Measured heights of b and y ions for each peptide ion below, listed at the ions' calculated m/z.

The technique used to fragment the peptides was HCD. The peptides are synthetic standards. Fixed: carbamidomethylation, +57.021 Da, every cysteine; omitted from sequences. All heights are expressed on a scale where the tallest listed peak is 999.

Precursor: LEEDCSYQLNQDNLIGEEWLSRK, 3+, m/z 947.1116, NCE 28
243.134 999 b2+
372.177 167 b3+
390.246 121 y3+
487.203 213 b4+
502.762 317 y8++
503.330 103 y4+
559.304 164 y9++
647.234 73 b5+
689.409 175 y5+
730.381 130 y12++
794.410 143 y13++
818.452 150 y6+
851.431 621 y14++
907.973 513 y15++
972.003 541 y16++
1004.516 615 y8+
1025.388 90 b8+
1053.534 450 y17++
1097.050 491 y18++
1117.600 280 y9+
1177.066 494 y19++
1234.579 419 y20++
1299.100 774 y21++
1344.727 127 y11+
1363.622 122 y22++
1459.754 120 y12+

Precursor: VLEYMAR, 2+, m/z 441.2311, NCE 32
175.119 131 y1+
213.160 181 b2+
246.156 55 y2+
270.634 4 y4++
342.202 16 b3+
377.197 101 y3+
391.697 3 y6++
540.260 456 y4+
669.302 999 y5+
782.387 314 y6+

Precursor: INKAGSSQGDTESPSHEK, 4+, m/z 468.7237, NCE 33
147.113 243 y1+
228.134 115 b2+
276.155 162 y2+
299.153 419 y5++
342.669 247 y6++
413.214 240 y3+
457.714 120 y8++
500.246 322 y4+
515.228 144 y9++
597.299 999 y5+
684.331 945 y6+
813.374 272 y7+
914.421 144 y8+
1086.470 101 y10+

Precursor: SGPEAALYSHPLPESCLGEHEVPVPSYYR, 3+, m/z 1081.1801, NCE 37
175.119 234 y1+
242.114 59 b3+
338.182 44 y2+
371.156 99 b4+
442.193 66 b5+
501.246 47 y3+
513.230 103 b6+
626.314 106 b7+
685.330 441 y5+
853.404 65 y14++
881.452 999 y7+
980.520 349 y8+
1009.967 135 y17++
1109.563 235 y9+
1246.621 104 y10+
1432.686 139 y12+
1545.770 61 y13+

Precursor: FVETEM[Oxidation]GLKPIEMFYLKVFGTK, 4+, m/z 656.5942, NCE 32
147.113 635 y1+
247.144 921 b2+
305.182 277 y3+
396.753 130 y7++
452.250 365 y4+
478.284 433 y8++
551.319 579 y5+
551.818 500 y9++
617.339 305 y10++
673.367 167 y17+++
679.414 620 y6+
716.381 269 y18+++
750.063 402 y19+++
786.928 356 y13++
792.498 669 y7+
793.078 999 y20+++
826.100 298 y21+++
850.976 295 y14++
936.029 175 y16++
955.561 771 y8+
1009.546 289 y17++
1102.630 579 y9+
1572.849 187 y13+

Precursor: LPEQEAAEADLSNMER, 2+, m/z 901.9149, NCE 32
175.119 176 y1+
211.144 159 b2+
304.162 53 y2+
340.187 160 b3+
435.202 55 y3+
468.245 135 b4+
549.245 76 y4+
597.288 141 b5+
636.277 238 y5+
668.325 84 b6+
732.325 31 y13++
739.362 54 b7+
749.361 555 y6+
845.373 350 y15++
864.388 323 y7+
868.405 54 b8+
935.425 693 y8+
1054.469 54 b10+
1064.468 644 y9+
1135.505 963 y10+
1206.542 999 y11+
1335.584 628 y12+
1463.643 315 y13+
1592.686 384 y14+
1689.738 50 y15+

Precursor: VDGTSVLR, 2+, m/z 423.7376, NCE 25
175.119 51 y1+
215.103 362 b2+
272.124 58 b3+
288.203 45 y2+
373.172 15 b4+
374.203 3 y7++
387.271 56 y3+
460.204 6 b5+
474.303 349 y4+
575.351 79 y5+
632.373 999 y6+
747.400 807 y7+